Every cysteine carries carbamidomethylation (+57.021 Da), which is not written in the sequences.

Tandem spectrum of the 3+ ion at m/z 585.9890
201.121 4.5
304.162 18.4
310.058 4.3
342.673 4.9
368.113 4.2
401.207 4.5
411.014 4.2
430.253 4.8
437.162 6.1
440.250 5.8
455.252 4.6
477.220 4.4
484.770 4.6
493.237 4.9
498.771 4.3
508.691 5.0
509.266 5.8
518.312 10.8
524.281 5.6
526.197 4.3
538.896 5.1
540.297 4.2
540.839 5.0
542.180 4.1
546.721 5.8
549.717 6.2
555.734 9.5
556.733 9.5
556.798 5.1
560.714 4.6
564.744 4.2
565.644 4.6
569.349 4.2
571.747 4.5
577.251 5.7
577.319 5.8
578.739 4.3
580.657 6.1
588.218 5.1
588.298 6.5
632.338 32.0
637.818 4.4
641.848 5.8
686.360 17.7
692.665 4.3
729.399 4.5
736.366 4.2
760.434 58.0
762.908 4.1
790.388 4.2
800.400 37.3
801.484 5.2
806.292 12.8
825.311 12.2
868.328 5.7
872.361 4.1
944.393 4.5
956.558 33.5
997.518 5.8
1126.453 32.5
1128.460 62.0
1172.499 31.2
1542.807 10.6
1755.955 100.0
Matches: {"EGRPFVNPVKDQTLR": "good"}
Modifications: none
Theoretical neutral mass: 1754.9428 Da
Mass error: +1.4 ppm
Intensity explained: 41%
Backbone bonds with an ion: 5 of 14
Source protein: Ring hydroxylating diooxygenase (CCNA_00774, A0A0H3C7S2)
Position in protein: 352-366
Taxon: Caulobacter vibrioides
Precursor neutral mass: 1754.945 Da
Residues whose order the peaks leave open: E1-V6, D11-R15
Matched peaks: 430.253 [y7++], 440.250 [internal-PVKD], 498.771 [b9++], 632.338 [y5], 686.360 [b6], 760.434 [y6], 800.400 [b7], 956.558 [y8], 1755.955 [p]

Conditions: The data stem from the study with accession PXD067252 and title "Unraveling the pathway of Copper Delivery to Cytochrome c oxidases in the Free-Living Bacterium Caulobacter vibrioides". The sample was obtained from Caulobacter vibrioides NA1000. For digestion, trypsin was used. The mass spectrometer was timsTOF Pro.